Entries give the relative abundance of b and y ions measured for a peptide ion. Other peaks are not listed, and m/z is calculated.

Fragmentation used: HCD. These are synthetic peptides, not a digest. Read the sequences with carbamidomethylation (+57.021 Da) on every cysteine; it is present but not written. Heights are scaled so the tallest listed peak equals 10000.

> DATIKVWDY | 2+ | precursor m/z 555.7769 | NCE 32
182.081 ; intensité 10000 = y1+
187.071 ; intensité 5137 = b2+
288.119 ; intensité 3843 = b3+
297.108 ; intensité 4109 = y2+
401.203 ; intensité 1370 = b4+
462.745 ; intensité 168 = y7++
483.187 ; intensité 1187 = y3+
582.256 ; intensité 477 = y4+
628.366 ; intensité 4666 = b6+
710.351 ; intensité 6025 = y5+
814.446 ; intensité 1318 = b7+
823.435 ; intensité 3171 = y6+
924.483 ; intensité 2340 = y7+
929.473 ; intensité 2037 = b8+

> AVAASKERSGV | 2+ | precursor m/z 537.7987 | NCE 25
118.086 ; intensité 3003 = y1+
171.113 ; intensité 2864 = b2+
175.108 ; intensité 1742 = y2+
242.150 ; intensité 4160 = b3+
381.709 ; intensité 2742 = y7++
417.227 ; intensité 6118 = y8++
452.746 ; intensité 10000 = y9++
547.283 ; intensité 3179 = y5+
675.378 ; intensité 4475 = y6+
762.410 ; intensité 6040 = y7+
833.448 ; intensité 3098 = y8+
904.485 ; intensité 3926 = y9+

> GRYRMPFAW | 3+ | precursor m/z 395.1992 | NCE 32
205.097 ; intensité 9570 = y1+
267.151 ; intensité 5918 = b4++
332.671 ; intensité 3064 = b5++
381.197 ; intensité 2467 = b6++
454.732 ; intensité 10000 = b7++
490.250 ; intensité 3259 = b8++
761.388 ; intensité 2056 = b6+
908.456 ; intensité 2615 = b7+

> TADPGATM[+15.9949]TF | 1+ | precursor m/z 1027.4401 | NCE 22
267.134 ; intensité 19 = y2+
288.119 ; intensité 30 = b3+
385.172 ; intensité 39 = b4+
414.169 ; intensité 234 = y3+
442.193 ; intensité 130 = b5+
513.230 ; intensité 978 = b6+
515.217 ; intensité 1328 = y4+
586.254 ; intensité 270 = y5+
614.278 ; intensité 1721 = b7+
643.276 ; intensité 129 = y6+
740.328 ; intensité 10000 = y7+
761.313 ; intensité 1880 = b8+
855.355 ; intensité 2891 = y8+
862.361 ; intensité 1914 = b9+
926.392 ; intensité 63 = y9+

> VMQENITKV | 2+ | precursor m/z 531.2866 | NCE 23
118.086 ; intensité 1045 = y1+
231.116 ; intensité 3743 = b2+
246.181 ; intensité 1158 = y2+
347.229 ; intensité 2128 = y3+
416.232 ; intensité 2905 = y7++
472.747 ; intensité 3242 = b8++
481.752 ; intensité 1865 = y8++
703.398 ; intensité 2871 = y6+
715.344 ; intensité 1674 = b6+
816.392 ; intensité 1926 = b7+
831.457 ; intensité 10000 = y7+
962.498 ; intensité 2050 = y8+

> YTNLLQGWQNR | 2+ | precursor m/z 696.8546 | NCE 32
175.119 ; intensité 927 = y1+
265.118 ; intensité 1764 = b2+
289.162 ; intensité 1063 = y2+
379.161 ; intensité 4688 = b3+
394.694 ; intensité 88 = y6++
417.220 ; intensité 1593 = y3+
451.236 ; intensité 146 = y7++
492.245 ; intensité 2069 = b4+
507.778 ; intensité 46 = y8++
603.300 ; intensité 1492 = y4+
605.329 ; intensité 442 = b5+
660.321 ; intensité 9116 = y5+
733.388 ; intensité 129 = b6+
788.380 ; intensité 10000 = y6+
790.409 ; intensité 50 = b7+
901.464 ; intensité 7910 = y7+
1014.548 ; intensité 1901 = y8+
1128.591 ; intensité 2615 = y9+
1229.639 ; intensité 448 = y10+

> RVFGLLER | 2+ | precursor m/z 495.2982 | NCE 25
175.119 ; intensité 10000 = y1+
256.177 ; intensité 429 = b2+
294.179 ; intensité 257 = y5++
304.162 ; intensité 176 = y2+
343.721 ; intensité 143 = b6++
367.713 ; intensité 90 = y6++
403.245 ; intensité 221 = b3+
408.242 ; intensité 201 = b7++
417.246 ; intensité 239 = y3+
417.248 ; intensité 239 = y7++
460.267 ; intensité 223 = b4+
573.351 ; intensité 1593 = b5+
587.351 ; intensité 358 = y5+
686.435 ; intensité 1857 = b6+
734.420 ; intensité 1165 = y6+
815.477 ; intensité 5322 = b7+
833.488 ; intensité 2070 = y7+